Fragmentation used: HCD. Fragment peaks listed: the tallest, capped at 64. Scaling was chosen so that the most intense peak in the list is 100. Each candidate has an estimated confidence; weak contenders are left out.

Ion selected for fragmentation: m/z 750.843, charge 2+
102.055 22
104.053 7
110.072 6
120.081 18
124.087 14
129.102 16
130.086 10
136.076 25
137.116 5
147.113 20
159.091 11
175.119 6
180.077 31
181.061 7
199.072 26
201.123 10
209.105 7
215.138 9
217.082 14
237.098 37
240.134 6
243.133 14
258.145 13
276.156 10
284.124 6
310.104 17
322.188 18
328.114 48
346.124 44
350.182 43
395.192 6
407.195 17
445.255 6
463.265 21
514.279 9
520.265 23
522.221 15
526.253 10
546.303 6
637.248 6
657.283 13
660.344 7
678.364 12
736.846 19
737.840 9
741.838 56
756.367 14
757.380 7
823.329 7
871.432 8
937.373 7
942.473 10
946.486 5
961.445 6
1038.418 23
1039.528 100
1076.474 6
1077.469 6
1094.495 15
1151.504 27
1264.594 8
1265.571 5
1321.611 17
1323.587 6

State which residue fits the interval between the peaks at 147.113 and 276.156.
The gap amounts to 129.043; the matching residue is glutamate (E) at residue mass 129.043.

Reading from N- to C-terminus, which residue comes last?
It is lysine (K).

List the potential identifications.
(+42.01)-HGIITNWDDMEK
Probability: 99%

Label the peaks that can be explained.
102.055 -> E immonium | 104.053 -> M immonium | 110.072 -> H immonium | 129.102 -> y1-H2O | 130.086 -> y1-NH3 | 147.113 -> y1 | 159.091 -> W immonium | 180.077 -> b1 | 209.105 -> a2 | 215.138 -> int IT | 237.098 -> b2 | 258.145 -> y2-H2O | 276.156 -> y2 | 322.188 -> a3 | 350.182 -> b3 | 407.195 -> y3 | 445.255 -> b4-H2O | 463.265 -> b4 | 522.221 -> y4 | 546.303 -> b5-H2O | 637.248 -> y5 | 660.344 -> b6-H2O | 678.364 -> b6 | 741.838 -> precursor-H2O^2 | 823.329 -> y6 | 937.373 -> y7 | 961.445 -> b8-H2O | 1038.418 -> y8 | 1076.474 -> b9-H2O | 1077.469 -> b9-NH3 | 1094.495 -> b9 | 1151.504 -> y9 | 1264.594 -> y10 | 1321.611 -> y11